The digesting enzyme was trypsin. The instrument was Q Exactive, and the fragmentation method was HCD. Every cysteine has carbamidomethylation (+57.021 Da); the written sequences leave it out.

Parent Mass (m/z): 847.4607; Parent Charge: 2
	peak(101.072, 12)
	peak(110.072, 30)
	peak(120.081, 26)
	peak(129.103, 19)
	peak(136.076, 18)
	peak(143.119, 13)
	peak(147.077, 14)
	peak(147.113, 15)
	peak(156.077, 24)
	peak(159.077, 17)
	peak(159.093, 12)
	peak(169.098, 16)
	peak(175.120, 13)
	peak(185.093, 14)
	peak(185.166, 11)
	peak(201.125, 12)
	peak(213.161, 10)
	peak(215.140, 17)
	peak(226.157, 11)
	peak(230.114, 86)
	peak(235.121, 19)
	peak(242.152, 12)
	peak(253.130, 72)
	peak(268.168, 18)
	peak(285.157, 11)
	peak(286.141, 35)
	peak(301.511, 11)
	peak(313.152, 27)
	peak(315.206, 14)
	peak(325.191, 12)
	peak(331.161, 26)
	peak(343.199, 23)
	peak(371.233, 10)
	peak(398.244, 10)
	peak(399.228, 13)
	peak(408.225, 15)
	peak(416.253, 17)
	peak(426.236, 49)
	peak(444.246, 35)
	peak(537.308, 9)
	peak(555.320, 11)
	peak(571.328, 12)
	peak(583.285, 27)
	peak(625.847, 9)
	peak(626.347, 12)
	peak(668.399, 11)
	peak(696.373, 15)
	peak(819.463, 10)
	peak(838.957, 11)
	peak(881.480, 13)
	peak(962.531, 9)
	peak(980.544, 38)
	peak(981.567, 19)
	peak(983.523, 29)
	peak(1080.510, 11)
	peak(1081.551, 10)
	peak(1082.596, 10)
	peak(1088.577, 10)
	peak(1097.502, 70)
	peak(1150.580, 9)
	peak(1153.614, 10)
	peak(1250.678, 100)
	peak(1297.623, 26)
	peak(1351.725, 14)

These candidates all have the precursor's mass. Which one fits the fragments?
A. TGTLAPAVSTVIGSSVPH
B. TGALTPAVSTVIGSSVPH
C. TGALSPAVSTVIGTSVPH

Answer B: TGALTPAVSTVIGSSVPH. Counting the matched b and y ions gives 11 for A, 14 for B and 6 for C.

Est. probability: 0.99
Interpreted peaks: {"H immonium": 110.072, "y1": 156.077, "b2": 159.077, "internal PA": 169.098, "internal VI-CO": 185.166, "internal TV": 201.125, "internal VI": 213.161, "internal LT": 215.140, "b3": 230.114, "y2-H2O": 235.121, "internal GAL": 242.152, "y2": 253.130, "internal PAV": 268.168, "a4": 315.206, "b4-H2O": 325.191, "internal GSSV": 331.161, "b4": 343.199, "internal TVIG": 371.233, "a5": 416.253, "b5-H2O": 426.236, "b5": 444.246, "y6": 583.285, "y13(2+)": 625.847, "y13(2+) isotope": 626.347, "y7": 696.373, "precursor-NH3(2+)": 838.957, "b10-H2O": 881.480, "b11-H2O": 980.544, "y10": 983.523, "y11": 1082.596, "y12": 1153.614, "y13": 1250.678, "y14": 1351.725}